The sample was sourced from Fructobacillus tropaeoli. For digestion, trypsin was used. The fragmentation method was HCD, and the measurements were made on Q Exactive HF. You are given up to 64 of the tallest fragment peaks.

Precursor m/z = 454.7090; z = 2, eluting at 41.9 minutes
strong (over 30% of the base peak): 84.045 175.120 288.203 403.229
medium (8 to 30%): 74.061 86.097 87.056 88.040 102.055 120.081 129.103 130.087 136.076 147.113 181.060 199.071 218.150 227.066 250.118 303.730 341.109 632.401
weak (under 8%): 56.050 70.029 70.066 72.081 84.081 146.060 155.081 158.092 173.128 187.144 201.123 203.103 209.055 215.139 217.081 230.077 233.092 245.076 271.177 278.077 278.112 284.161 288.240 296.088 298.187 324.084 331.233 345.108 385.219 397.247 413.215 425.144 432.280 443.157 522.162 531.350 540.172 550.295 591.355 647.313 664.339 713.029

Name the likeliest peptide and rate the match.
EDNFDIR
ID confidence: 99%

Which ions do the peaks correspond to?
84.045 [imm. E-18], 86.097 [imm. L/I], 87.056 [imm. N], 88.040 [imm. D], 102.055 [a1], 120.081 [imm. F], 158.092 [y1-17], 175.120 [y1], 217.081 [a2], 227.066 [b2-18], 230.077 [int DN], 245.076 [b2], 271.177 [y2-17], 288.203 [y2], 341.109 [b3-18], 385.219 [y3-18], 403.229 [y3], 550.295 [y4], 647.313 [y5-17], 664.339 [y5]

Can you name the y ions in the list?
y1, y2, y3, y4 and y5.

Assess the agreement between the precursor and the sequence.
A theoretical m/z of 454.7091 puts the error at -0.1 ppm.